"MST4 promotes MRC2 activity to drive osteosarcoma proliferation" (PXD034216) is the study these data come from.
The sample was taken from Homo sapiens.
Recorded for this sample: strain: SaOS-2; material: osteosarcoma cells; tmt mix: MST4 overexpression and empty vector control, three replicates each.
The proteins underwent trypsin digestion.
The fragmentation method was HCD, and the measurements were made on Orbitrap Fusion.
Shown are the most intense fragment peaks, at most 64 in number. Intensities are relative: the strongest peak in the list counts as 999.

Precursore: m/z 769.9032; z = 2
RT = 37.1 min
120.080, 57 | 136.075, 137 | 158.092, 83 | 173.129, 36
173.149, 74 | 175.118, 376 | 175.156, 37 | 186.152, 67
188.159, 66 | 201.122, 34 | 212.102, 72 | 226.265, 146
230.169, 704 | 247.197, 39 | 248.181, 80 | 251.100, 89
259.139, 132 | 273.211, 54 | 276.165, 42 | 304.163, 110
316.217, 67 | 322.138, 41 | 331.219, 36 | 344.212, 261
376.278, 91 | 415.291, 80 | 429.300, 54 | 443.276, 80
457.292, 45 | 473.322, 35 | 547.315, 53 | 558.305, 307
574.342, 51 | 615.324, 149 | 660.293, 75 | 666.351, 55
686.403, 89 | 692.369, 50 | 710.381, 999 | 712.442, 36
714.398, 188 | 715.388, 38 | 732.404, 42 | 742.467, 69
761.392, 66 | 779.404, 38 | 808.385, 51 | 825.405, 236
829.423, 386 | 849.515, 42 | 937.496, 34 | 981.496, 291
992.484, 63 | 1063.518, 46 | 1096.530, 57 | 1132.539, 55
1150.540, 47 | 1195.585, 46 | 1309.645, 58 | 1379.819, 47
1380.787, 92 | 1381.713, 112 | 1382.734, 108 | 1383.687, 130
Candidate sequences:
- [TMT6plex]-NVDGVN[Deamidated]YASITR: very strong
Chemical formula: C63[13C]4H108N17[15N]O23 | Calculated monoisotopic mass: 1537.7939 Da | Intensity explained: 71% | Bonds covered: 11 of 11 | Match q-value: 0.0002 | Taxon: Homo sapiens | Observed mass: 1537.792 Da
What each peak is: imm(Y) at 136.075, y1-NH3 at 158.092, internal-SI-CO at 173.129, y1 at 175.118, internal-SI at 201.122, whole tag at 230.169, y2-NH3 at 259.139, y2 at 276.165, a1 at 316.217, internal-YAS at 322.138, b1 at 344.212, a2 at 415.291, b2 at 443.276, y5 at 547.315, b3 at 558.305, b4 at 615.324, a5 at 686.403, y6-H2O at 692.369, y6 at 710.381, b5 at 714.398, prec-NH3++ at 761.392, y7-NH3 at 808.385, y7 at 825.405, b6 at 829.423, y9 at 981.496, b7 at 992.484, b8 at 1063.518, y10 at 1096.530, b9-H2O at 1132.539, b9 at 1150.540, y11 at 1195.585